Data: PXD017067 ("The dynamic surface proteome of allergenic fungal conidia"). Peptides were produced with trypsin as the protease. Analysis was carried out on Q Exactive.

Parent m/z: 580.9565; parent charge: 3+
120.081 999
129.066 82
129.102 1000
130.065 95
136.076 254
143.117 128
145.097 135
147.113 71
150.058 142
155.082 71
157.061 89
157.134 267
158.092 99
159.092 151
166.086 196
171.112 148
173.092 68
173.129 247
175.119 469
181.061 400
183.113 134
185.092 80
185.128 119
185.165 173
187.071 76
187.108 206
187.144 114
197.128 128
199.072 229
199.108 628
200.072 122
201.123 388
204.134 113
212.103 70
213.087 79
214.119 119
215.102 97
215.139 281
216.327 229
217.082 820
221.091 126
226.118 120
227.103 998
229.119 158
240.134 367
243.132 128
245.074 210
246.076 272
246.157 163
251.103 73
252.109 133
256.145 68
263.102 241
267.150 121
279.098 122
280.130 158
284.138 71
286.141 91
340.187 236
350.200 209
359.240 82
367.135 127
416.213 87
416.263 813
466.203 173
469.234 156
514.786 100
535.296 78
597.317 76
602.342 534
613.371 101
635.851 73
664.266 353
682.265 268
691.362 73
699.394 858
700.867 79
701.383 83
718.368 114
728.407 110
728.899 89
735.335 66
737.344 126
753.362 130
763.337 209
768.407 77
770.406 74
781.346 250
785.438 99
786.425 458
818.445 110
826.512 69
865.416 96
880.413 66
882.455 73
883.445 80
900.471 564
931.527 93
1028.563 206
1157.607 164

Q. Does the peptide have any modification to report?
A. No reportable modification.

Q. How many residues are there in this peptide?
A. 15 residues in total.

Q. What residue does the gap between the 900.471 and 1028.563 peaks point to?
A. Taking the difference yields 128.092, in agreement with lysine (K), residue mass 128.095.

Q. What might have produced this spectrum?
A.
  DEPEIEKNSPWGLAR, probability 99%

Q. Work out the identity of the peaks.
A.
175.12 y1
246.16 y2
359.24 y3
416.26 y4
602.34 y5
699.39 y6
350.20 y6++
786.43 y7
900.47 y8
1028.56 y9
514.79 y9++
1157.61 y10
635.85 y11++
245.07 b2
158.09 y1-NH3
882.46 y8-H2O
883.45 y8-NH3
691.36 y12-H2O++
217.08 a2
340.19 int. PEI
159.09 immonium W

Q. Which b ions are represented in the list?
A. b2.

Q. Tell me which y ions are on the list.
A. y1, y2, y3, y4, y5, y6, y7, y8, y9, y10 and y11.